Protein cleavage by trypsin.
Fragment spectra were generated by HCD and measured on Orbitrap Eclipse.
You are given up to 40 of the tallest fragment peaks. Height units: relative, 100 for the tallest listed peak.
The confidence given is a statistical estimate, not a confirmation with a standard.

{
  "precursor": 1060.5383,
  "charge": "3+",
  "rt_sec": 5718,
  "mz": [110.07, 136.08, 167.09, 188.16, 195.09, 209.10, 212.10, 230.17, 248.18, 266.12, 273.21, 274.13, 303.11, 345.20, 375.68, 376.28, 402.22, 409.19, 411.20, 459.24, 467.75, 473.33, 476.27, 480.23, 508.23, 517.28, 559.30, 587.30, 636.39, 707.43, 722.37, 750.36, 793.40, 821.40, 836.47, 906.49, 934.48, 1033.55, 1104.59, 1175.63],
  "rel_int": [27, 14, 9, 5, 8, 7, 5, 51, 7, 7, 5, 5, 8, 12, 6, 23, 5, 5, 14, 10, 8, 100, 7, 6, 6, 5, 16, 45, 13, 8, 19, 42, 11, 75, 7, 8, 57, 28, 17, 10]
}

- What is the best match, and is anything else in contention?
  (tmt)-DGGQYALVAAC(cam)AAGGQGHAM(ox)IVEAYPK(tmt), 99%

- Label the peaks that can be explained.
  H immonium (110.07) | Y immonium (136.08) | GH-CO internal (167.09) | GH internal (195.09) | HA internal (209.10) | tag ion (230.17) | GHA internal (266.12) | AAC(cam) internal (303.11) | b1 (345.20) | y1 (376.28) | b2 (402.22) | b3 (459.24) | y2 (473.33) | a4 (559.30) | b4 (587.30) | y3 (636.39) | y4 (707.43) | a5 (722.37) | b5 (750.36) | a6 (793.40) | b6 (821.40) | y5 (836.47) | a7 (906.49) | b7 (934.48) | b8 (1033.55) | b9 (1104.59) | b10 (1175.63)